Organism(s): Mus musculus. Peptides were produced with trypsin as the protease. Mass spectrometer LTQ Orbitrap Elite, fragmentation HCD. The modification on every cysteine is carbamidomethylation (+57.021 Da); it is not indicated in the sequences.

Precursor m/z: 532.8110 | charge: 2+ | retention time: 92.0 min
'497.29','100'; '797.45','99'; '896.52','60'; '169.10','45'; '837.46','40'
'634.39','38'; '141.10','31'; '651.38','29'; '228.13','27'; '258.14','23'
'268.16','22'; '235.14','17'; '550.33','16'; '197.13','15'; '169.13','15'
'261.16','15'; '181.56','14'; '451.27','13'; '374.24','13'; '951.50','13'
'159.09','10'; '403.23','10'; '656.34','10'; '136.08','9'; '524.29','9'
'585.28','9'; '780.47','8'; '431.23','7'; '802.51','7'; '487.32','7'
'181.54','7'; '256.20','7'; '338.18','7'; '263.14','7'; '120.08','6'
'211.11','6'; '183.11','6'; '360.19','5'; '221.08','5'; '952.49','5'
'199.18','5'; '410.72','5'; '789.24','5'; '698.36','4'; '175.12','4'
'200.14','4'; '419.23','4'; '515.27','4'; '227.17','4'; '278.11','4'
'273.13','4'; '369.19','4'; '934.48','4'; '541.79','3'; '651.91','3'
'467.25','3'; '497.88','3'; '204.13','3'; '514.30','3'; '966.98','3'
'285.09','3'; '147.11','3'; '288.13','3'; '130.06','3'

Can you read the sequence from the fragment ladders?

The neutral mass calculated from the precursor m/z 532.8110 and charge 2+ is 1063.607 Da.

Starting from water plus a proton (19.018), the y series reads from the C-terminus:
y1 147.11: +128.09 = K
y2 204.13: +57.02 = G
y3 261.16: +57.03 = G
y4 374.24: +113.08 = L/I
y5 487.32: +113.08 = L/I
y6 634.39: +147.07 = F
y7 797.45: +163.06 = Y
y8 896.52: +99.07 = V
From the last y ion to the intact peptide (MH+): 168.09 = a gap (could be A + P, in either order)

The b ladder begins at 1.007 (a proton) and is read from the N-terminus:
b2 169.10: +168.09 = a gap (could be A + P, in either order)
b3 268.16: +99.06 = V
b4 431.23: +163.07 = Y

What the steps support is <gap 168.09>VYFLLGGK; they leave the rest open. Read L as L or I.

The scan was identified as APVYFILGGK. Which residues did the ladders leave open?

AP accounts for the 168.09 gap (calc. 168.090).
Its calculated mass is 1063.607 Da, and the precursor gives 1063.607.

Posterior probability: 99%
Fragment ions: 147.11 = y1, 204.13 = y2, 261.16 = y3, 374.24 = y4, 487.32 = y5, 634.39 = y6, 797.45 = y7, 896.52 = y8, 497.29 = y9^2, 169.10 = b2, 268.16 = b3, 431.23 = b4, 141.10 = a2, 403.23 = a4, 169.13 = PV-CO internal, 197.13 = PV internal, 199.18 = IL-CO internal, 227.17 = IL internal, 228.13 = LGG internal, 235.14 = VY-CO internal, 263.14 = VY internal, 360.19 = PVY internal, 120.08 = imm(F), 136.08 = imm(Y)